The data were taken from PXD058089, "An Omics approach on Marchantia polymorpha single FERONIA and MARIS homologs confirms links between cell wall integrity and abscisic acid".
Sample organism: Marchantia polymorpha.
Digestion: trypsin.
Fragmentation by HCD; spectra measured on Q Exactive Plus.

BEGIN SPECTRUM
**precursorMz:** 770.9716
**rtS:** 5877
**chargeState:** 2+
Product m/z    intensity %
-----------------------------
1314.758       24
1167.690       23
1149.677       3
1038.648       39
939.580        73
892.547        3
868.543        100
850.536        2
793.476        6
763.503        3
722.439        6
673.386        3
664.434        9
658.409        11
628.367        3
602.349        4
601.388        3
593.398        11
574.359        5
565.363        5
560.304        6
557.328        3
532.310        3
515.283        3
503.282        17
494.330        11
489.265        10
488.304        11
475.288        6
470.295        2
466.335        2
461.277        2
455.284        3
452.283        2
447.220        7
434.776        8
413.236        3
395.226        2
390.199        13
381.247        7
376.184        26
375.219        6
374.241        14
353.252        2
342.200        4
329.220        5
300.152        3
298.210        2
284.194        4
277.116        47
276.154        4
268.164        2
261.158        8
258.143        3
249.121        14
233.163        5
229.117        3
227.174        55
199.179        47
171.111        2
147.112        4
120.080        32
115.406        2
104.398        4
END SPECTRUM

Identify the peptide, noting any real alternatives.
LLFEVAPLGLLVEK [99%]

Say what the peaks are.
120.08 immonium F; 147.11 y1+; 171.11 int. VA; 199.18 a2+; 227.17 b2+; 229.12 int. EV; 233.16 int. LF-CO; 249.12 int. FE-CO; 258.14 y2-H2O+; 261.16 int. LF; 268.16 int. VAP; 276.15 y2+; 277.12 int. FE; 284.19 int. LGL; 300.15 int. EVA; 342.20 int. LVE; 374.24 b3+; 375.22 y3+; 376.18 int. FEV; 381.25 int. VAPL; 390.20 int. LFE; 434.78 y8++; 447.22 int. FEVA; 455.28 int. LLVE; 470.30 y9++; 475.29 a4+; 488.30 y4+; 489.27 int. LFEV; 494.33 int. PLGLL; 503.28 b4+; 574.36 a5+; 593.40 int. PLGLLV; 601.39 y5+; 602.35 b5+; 658.41 y6+; 673.39 b6+; 850.54 y8-H2O+; 868.54 y8+; 939.58 y9+; 1038.65 y10+; 1149.68 y11-H2O+; 1167.69 y11+; 1314.76 y12+